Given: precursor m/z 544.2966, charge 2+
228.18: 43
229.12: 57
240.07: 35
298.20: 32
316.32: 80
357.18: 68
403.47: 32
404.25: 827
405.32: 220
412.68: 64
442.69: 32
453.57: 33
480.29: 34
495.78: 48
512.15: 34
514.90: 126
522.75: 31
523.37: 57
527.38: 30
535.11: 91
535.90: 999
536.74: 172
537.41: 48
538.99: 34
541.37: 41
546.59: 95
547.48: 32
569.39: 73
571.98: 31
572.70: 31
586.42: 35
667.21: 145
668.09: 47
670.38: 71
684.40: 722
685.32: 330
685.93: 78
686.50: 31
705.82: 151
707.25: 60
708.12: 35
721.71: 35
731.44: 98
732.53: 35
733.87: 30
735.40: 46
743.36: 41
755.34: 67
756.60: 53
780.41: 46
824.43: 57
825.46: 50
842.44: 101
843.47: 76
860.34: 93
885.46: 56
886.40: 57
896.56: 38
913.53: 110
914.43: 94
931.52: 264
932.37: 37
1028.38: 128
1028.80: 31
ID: RAEVLDASAR
Match confidence: almost certain
Lower-ranked matches: none
Mods: none | Chemical formula: C44H78N16O16 | Theoretical neutral mass: 1086.5782 Da | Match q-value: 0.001 | Observed mass: 1086.579 Da | Residues whose order the peaks leave open: V4-L5
Fragment assignments: y2-NH3 (229.12) | b3 (357.18) | y4 (404.25) | y4 M+1 (405.32) | precursor-H2O^2+ (535.11) | a5 (541.37) | b5 (569.39) | b6 (684.40) | b6 M+1 (685.32) | y7 (731.44) | y7 M+1 (732.53) | b7 (755.34) | b8-H2O (824.43) | b8 (842.44) | y8 (860.34) | a9 (885.46) | b9-NH3 (896.56) | b9 (913.53) | y9 (931.52) | y9 M+1 (932.37)

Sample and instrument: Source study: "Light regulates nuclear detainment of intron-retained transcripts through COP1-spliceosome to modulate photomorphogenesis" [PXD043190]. The sample analysed here came from Arabidopsis thaliana. Experimental condition: genotype: DCS6 overexpression (YFP tag); treatment: immunoprecipitation bait DCS6 (YFP tag). For digestion, trypsin was used. Data were collected with HCD fragmentation on Orbitrap Fusion. Low-resolution MS/MS; allow 0.5 m/z on fragment masses.